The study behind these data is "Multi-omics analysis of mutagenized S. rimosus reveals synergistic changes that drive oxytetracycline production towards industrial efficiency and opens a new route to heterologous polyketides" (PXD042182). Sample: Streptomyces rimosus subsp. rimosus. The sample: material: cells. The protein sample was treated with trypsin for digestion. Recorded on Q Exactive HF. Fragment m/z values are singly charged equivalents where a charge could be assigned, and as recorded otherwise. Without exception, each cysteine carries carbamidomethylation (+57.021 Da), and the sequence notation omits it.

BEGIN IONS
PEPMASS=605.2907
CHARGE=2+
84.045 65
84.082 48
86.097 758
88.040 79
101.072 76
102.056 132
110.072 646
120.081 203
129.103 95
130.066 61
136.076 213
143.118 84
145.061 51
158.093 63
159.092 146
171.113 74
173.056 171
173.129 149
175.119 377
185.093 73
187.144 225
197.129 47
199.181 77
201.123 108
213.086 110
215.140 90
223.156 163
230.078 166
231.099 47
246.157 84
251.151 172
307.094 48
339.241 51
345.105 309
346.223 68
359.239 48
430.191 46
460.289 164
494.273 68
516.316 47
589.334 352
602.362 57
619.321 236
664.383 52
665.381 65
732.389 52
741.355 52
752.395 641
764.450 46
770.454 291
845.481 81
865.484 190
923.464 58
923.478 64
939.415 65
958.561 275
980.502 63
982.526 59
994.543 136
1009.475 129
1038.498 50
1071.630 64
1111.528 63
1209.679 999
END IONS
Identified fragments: 84.045 [immonium E-H2O]; 86.097 [immonium L/I]; 88.040 [a1]; 102.056 [immonium E]; 136.076 [immonium Y]; 145.061 [a2]; 158.093 [y1-NH3]; 173.056 [b2]; 175.119 [y1]; 230.078 [b3]; 246.157 [y2]; 345.105 [b4]; 359.239 [y3]; 460.289 [y4]; 589.334 [y5]; 752.395 [y6]; 865.484 [y7]; 980.502 [y8]
Best candidate: DGGDLYETLAR
How sure: 99%
Could also be: none in contention
Modifications: none
Elemental formula: C51H80N14O20
Mass error: -0.4 ppm
Explained intensity: 40%
Cleavages seen: 9 of 10
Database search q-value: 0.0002
Protein: Phosphoribosyl isomerase A (priA1, A0ABY3Z9H4)
Location: 144-154
Organism: Streptomyces rimosus
Precursor neutral mass: 1208.567 Da
Order not shown by the fragments: D1-G2